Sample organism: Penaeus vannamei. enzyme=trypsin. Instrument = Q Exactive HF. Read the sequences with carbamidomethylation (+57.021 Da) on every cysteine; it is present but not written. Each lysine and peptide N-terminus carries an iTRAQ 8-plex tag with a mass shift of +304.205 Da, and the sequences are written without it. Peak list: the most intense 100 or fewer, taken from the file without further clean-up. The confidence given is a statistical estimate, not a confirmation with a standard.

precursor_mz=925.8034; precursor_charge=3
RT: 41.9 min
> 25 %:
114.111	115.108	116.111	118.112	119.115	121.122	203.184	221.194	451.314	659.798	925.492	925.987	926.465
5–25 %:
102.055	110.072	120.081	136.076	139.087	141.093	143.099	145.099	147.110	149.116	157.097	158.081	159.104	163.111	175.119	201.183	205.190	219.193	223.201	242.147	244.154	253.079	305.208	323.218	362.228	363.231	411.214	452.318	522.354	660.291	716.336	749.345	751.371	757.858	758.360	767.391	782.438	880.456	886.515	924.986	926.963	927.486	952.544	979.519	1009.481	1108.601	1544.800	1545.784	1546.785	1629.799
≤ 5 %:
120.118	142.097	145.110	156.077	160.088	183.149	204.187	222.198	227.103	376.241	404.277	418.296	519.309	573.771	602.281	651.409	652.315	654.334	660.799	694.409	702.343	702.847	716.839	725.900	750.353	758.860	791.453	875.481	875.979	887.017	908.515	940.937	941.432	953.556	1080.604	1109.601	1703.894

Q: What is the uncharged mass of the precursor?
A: Neutral mass = 3 × (m/z − 1.00728) = 2774.388 Da.

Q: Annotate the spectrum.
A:
m/z 451.314: y1
m/z 522.354: y2
m/z 651.409: y3
m/z 782.438: y4
m/z 952.544: y6
m/z 1080.604: y7
m/z 652.315: b3
m/z 1009.481: b6
m/z 573.771: b7^2
m/z 602.281: b8^2
m/z 659.798: b9^2
m/z 716.336: b10^2
m/z 940.937: b14^2
m/z 757.858: b11-H2O^2
m/z 102.055: immonium E
m/z 110.072: immonium H
m/z 136.076: immonium Y
m/z 114.111: tag reporter
m/z 115.108: tag reporter
m/z 116.111: tag reporter
m/z 118.112: tag reporter
m/z 119.115: tag reporter
m/z 120.118: tag reporter
m/z 121.122: tag reporter
m/z 452.318: y1 13C
m/z 716.839: b10^2 13C
m/z 758.360: b11-H2O^2 13C
m/z 758.860: b11-H2O^2 13C2
m/z 941.432: b14^2 13C
m/z 953.556: y6 13C

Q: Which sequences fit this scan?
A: SEMVEEHGDITYQGIMEAK
Conf.: 99%

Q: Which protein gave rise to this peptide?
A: Cytochrome P450 3A13 (C7M84_001886, A0A3R7N7M1), residues 381 to 399 (other genes whose proteins hold it: 4).

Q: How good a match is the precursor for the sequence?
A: Theoretical m/z 925.7978; mass error +6.0 ppm.

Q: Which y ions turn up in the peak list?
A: y1, y2, y3, y4, y6 and y7.